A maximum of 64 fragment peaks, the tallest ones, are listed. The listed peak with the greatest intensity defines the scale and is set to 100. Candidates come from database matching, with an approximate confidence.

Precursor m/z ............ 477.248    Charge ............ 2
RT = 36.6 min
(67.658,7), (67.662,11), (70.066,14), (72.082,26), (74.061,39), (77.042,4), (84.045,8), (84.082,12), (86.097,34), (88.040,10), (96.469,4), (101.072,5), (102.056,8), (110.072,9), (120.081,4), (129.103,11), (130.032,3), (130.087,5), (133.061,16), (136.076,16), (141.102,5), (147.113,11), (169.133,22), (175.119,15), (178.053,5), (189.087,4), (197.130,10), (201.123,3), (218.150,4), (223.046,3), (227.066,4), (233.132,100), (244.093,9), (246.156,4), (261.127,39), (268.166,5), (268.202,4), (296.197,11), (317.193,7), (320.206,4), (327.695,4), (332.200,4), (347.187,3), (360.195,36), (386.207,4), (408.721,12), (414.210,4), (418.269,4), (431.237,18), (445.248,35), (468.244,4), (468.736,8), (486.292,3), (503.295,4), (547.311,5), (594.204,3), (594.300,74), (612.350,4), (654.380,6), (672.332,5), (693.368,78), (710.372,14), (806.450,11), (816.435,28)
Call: M[+15.9949]LVYNAAR (prob. 99%)
Mods: oxidation on M1
Molecular formula: C41H68N12O12S
Calculated mass: 952.4800 Da
Matched intensity: 60%
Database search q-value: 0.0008
Source protein: Short/branched chain specific acyl-CoA dehydrogenase, mitochondrial (WBGene00111958, A0A2A6BET4)
Protein's organism: Pristionchus pacificus
Fragment assignments: 72.082 (immonium V); 86.097 (immonium L/I); 136.076 (immonium Y); 175.119 (y_1); 197.130 (b_2-64); 233.132 (a_2); 246.156 (y_2); 261.127 (b_2); 296.197 (b_3-64); 317.193 (y_3); 332.200 (a_3); 347.187 (y_6^2); 360.195 (b_3); 414.210 (y_4-17); 431.237 (y_4); 445.248 (parent-64^2); 468.244 (parent-18^2); 468.736 (parent-17^2); 594.300 (y_5); 693.368 (y_6); 806.450 (y_7)

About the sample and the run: Organisms in this study: Caenorhabditis briggsae and Pristionchus pacificus. The protein sample was treated with trypsin for digestion. For these measurements the instrument was Q Exactive Plus and fragmentation was done by HCD.